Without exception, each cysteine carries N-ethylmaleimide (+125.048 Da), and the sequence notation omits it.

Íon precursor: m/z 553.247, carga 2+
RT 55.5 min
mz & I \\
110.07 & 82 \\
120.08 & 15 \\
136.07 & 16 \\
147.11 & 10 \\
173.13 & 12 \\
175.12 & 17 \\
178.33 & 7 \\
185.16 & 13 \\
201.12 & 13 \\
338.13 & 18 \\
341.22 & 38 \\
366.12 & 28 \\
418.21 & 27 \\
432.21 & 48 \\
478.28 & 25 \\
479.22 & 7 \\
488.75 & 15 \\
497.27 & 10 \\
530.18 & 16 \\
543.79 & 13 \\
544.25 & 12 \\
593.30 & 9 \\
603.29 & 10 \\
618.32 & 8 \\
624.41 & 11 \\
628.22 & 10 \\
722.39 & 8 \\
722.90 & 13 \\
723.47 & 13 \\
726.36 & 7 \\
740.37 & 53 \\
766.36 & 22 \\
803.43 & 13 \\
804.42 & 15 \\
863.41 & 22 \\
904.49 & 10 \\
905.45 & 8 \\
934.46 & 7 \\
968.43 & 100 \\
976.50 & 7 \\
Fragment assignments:
  968.43 y7
  110.07 imm H
  740.37 y6
  366.12 b2
  478.28 y4
  338.13 a2
  175.12 y1
  120.08 imm F
  544.25 parent-H2O(2+)
  628.22 b4
  593.30 y5
Hits:
1. HCFDGVFR	confident, 99%
Modifications: only the fixed ones
Theoretical neutral mass: 1104.4811 Da
Intensity explained: 47%
Cleavages seen: 5 of 7
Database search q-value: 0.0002
Precursor neutral mass: 1104.479 Da

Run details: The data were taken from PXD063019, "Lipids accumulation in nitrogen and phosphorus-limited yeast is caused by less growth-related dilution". Organisms in this study: Yarrowia lipolytica and Rhodotorula toruloides. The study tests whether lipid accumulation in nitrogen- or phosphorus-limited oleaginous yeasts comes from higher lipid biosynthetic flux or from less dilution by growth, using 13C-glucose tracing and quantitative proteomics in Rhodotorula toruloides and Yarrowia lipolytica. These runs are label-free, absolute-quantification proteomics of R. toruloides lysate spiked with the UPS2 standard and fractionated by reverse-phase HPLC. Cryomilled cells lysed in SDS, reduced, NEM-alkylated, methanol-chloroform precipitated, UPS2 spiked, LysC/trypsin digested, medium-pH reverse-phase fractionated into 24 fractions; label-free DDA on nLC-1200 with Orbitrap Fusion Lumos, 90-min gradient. Sample details: strain: IFO0880; material: cells; method: label-free data-dependent acquisition, Orbitrap Fusion Lumos. Proteins were proteolysed with trypsin. Fragmentation type: HCD.